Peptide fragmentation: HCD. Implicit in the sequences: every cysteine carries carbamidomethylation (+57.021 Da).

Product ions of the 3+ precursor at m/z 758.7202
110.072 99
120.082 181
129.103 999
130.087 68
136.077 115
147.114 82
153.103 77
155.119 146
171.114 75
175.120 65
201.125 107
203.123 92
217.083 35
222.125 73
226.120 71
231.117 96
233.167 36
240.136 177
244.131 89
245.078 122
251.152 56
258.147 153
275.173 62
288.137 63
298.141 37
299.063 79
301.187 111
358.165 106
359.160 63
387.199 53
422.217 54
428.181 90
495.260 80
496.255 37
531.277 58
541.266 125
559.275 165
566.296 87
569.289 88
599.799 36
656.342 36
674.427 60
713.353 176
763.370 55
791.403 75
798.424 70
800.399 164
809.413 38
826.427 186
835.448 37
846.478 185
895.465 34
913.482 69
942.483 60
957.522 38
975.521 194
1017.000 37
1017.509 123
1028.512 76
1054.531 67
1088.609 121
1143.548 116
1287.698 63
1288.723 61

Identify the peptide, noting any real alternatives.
{"IKDELFGTVKDDLSFAGYQK": 0.90}

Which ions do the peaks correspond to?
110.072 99 none
120.082 181 immonium F
129.103 999 y1-H2O
130.087 68 y1-NH3
136.077 115 immonium Y
147.114 82 y1
153.103 77 none
155.119 146 none
171.114 75 none
175.120 65 none
201.125 107 none
203.123 92 none
217.083 35 none
222.125 73 none
226.120 71 none
231.117 96 none
233.167 36 none
240.136 177 none
244.131 89 none
245.078 122 none
251.152 56 none
258.147 153 y2-NH3
275.173 62 y2
288.137 63 none
298.141 37 none
299.063 79 none
301.187 111 none
358.165 106 DEL internal
359.160 63 KDD internal
387.199 53 none
422.217 54 none
428.181 90 none
495.260 80 y4
496.255 37 none
531.277 58 none
541.266 125 none
559.275 165 none
566.296 87 y5
569.289 88 none
599.799 36 none
656.342 36 none
674.427 60 none
713.353 176 none
763.370 55 none
791.403 75 none
798.424 70 none
800.399 164 y7
809.413 38 none
826.427 186 none
835.448 37 none
846.478 185 none
895.465 34 y8-H2O
913.482 69 y8
942.483 60 none
957.522 38 none
975.521 194 none
1017.000 37 y18 2+
1017.509 123 none
1028.512 76 y9
1054.531 67 none
1088.609 121 none
1143.548 116 y10
1287.698 63 none
1288.723 61 none
Further peaks fit a co-eluting peptide: VMAGALEGDIFIGPK (2+), giving b2 231.117, y3 301.187, y6 674.427, y8 846.478, y9 975.521, y10 1088.609, y13 1287.698